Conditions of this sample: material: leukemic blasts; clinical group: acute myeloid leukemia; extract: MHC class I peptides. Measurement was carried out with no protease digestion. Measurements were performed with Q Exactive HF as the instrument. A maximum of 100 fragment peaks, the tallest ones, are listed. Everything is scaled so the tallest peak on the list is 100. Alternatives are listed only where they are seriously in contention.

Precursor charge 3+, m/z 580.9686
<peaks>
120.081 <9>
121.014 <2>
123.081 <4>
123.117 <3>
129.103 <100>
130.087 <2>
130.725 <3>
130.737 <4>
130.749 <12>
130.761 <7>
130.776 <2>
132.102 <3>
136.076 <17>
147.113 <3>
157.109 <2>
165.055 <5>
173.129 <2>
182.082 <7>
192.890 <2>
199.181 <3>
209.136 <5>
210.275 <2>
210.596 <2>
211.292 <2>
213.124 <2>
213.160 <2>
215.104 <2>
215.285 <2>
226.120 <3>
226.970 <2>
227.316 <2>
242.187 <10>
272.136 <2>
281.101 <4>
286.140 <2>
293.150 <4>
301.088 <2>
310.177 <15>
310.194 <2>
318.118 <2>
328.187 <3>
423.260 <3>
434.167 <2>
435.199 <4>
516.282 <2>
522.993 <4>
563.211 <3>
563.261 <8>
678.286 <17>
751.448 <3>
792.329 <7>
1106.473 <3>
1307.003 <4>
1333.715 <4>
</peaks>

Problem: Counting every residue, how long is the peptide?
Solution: It contains 14 residues.

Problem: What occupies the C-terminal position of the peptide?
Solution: Y = tyrosine.

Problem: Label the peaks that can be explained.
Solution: y1 +Y 182.082, y2 +K 310.177, y3 +L 423.260, b2 +RD 272.136, b3 +Y 435.199, b4 +Q 563.261, b5 +D 678.286, b6 +N 792.329, y2-NH3 293.150, internal ADV 286.140, internal DVI 328.187, Y immonium 136.076

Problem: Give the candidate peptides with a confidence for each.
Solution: RDYQDNKADVILKY - 0.99

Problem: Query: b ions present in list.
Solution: b2, b3, b4, b5 and b6.

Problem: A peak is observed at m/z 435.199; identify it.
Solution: The m/z 435.199 peak is b3, meaning the first 3 residues (RDY), charge 1+.

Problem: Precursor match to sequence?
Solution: The calculated m/z equals 580.9687; accordingly, the error equals -0.2 ppm.

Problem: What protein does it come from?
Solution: Eukaryotic translation initiation factor 1A, Y-chromosomal (EIF1AY, O14602), residues 82 to 95; it is shared, with other genes numbering 1.